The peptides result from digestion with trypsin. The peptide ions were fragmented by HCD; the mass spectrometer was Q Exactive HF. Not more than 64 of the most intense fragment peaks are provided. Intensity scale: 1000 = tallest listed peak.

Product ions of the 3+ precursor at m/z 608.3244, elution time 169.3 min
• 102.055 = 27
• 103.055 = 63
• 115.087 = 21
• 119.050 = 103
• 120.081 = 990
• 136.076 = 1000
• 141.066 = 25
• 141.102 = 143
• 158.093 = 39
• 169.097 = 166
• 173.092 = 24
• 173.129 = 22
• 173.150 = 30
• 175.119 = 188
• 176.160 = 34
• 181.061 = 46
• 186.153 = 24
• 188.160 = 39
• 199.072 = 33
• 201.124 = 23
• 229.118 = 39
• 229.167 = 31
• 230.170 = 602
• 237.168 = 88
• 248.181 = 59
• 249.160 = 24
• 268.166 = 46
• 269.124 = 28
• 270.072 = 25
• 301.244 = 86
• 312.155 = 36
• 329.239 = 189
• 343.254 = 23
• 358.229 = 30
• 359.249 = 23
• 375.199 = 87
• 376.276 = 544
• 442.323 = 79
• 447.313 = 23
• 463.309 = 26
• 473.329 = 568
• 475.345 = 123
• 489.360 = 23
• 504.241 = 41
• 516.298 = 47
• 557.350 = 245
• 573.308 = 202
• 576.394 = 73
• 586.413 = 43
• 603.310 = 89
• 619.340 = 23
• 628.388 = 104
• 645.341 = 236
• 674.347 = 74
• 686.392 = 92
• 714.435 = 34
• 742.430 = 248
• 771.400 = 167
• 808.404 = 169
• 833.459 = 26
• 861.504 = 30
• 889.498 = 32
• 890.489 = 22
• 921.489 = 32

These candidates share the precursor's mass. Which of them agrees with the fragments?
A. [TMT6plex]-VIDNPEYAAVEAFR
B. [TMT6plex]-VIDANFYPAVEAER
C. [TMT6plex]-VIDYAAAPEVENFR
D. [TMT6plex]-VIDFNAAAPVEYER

Final answer: B, [TMT6plex]-VIDANFYPAVEAER. b and y ions matched to peaks: 4 for A, 12 for B, 4 for C and 5 for D.

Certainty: confident
Peak labels: immonium E = 102.055; immonium F = 120.081; immonium Y = 136.076; internal-PA-CO = 141.102; y1-NH3 = 158.093; internal-PA = 169.097; y1 = 175.119; internal-ID-CO = 201.124; internal-ID = 229.118; whole tag = 230.170; internal-PAV = 268.166; a1 = 301.244; b1 = 329.239; y3 = 375.199; b2 = 442.323; y4 = 504.241; b3 = 557.350; y5 = 603.310; b4 = 628.388; y6 = 674.347; a5 = 714.435; b5 = 742.430; y7 = 771.400; a6 = 861.504; b6 = 889.498